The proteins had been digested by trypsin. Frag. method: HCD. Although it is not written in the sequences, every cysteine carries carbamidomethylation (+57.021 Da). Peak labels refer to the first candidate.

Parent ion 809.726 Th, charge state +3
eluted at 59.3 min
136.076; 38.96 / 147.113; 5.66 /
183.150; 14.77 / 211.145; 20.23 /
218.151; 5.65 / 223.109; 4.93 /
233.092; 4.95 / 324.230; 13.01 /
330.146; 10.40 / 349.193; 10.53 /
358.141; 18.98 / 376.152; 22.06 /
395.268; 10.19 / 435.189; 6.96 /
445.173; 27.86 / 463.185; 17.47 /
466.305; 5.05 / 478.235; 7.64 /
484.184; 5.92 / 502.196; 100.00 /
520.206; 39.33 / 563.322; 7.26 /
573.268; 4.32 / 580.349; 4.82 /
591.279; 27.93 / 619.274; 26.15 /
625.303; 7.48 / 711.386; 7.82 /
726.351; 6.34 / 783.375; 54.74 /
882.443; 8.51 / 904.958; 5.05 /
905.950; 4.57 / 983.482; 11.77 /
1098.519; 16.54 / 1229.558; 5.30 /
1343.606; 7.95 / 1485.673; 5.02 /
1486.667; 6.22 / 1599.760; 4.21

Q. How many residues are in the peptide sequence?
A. Length: 23 residues.

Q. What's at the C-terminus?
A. K, lysine.

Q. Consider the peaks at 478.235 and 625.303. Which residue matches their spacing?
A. They sit 147.068 apart, and that matches phenylalanine (F) (residue mass 147.068).

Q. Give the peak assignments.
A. 147.113 y1; 218.151 y2; 349.193 y3; 478.235 y4; 625.303 y5; 726.351 y6; 783.375 y7; 882.443 y8; 983.482 y9; 1098.519 y10; 1229.558 y11; 1343.606 y12; 1485.673 y14; 904.958 y17²⁺; 376.152 b3; 463.185 b4; 520.206 b5; 619.274 b6; 358.141 b3-H2O; 445.173 b4-H2O; 502.196 b5-H2O; 435.189 a4; 591.279 a6; 183.150 internal-PI-CO; 211.145 internal-PI; 324.230 internal-PII; 395.268 internal-PIIA; 466.305 internal-PIIAA; 580.349 internal-PIIAAN; 136.076 imm. Y; 1486.667 y14 13C

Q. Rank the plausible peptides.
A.
  [-17.0265]-QTYSGVPIIAANMDTVGTFEMAK, probability 0.99

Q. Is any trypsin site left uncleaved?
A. No site was missed.

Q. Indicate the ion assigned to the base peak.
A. For m/z 502.196, the assignment is b5-H2O: the first 5 residues (QTYSG), charge 1+ after loss of water.

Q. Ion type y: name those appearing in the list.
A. y1, y2, y3, y4, y5, y6, y7, y8, y9, y10, y11, y12, y14 and y17.

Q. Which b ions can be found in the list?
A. b3, b4, b5 and b6.